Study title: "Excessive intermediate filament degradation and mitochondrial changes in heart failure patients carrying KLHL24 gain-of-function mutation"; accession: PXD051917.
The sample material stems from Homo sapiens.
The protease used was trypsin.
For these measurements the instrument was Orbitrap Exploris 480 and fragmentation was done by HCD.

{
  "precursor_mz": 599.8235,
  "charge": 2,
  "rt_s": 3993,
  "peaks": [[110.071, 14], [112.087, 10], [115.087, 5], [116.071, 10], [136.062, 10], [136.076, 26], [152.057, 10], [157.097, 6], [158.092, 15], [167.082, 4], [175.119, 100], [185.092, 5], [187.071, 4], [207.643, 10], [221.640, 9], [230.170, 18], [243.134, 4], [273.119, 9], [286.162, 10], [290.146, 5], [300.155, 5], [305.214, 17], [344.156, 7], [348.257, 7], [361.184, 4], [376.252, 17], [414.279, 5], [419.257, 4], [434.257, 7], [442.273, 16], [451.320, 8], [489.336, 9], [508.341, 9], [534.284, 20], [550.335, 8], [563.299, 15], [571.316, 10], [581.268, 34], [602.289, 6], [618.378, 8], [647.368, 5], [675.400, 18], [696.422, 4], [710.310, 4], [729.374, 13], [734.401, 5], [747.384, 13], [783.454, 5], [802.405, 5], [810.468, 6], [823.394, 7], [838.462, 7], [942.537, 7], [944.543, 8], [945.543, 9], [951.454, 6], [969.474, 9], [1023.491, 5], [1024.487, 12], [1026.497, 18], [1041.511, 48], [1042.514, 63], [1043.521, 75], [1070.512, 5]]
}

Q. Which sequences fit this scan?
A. [TMTpro]-ALEGYADR
Estimated probability: 0.99
Other contenders: none

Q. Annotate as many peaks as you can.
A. 175.119 y1 +R, 290.146 y2 +D, 361.184 y3 +A, 581.268 y5 +GY, 710.310 y6 +E, 823.394 y7 +L, 376.252 b1 +[TMTpro]-A, 489.336 b2 +L, 618.378 b3 +E, 675.400 b4 +G, 838.462 b5 +Y, 158.092 y1-NH3, 273.119 y2-NH3, 344.156 y3-NH3, 348.257 a1, 810.468 a5, 300.155 int. LEG, 112.087 imm. R-NH3, 136.076 imm. Y, 305.214 whole tag

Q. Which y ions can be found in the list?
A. y1, y2, y3, y5, y6 and y7.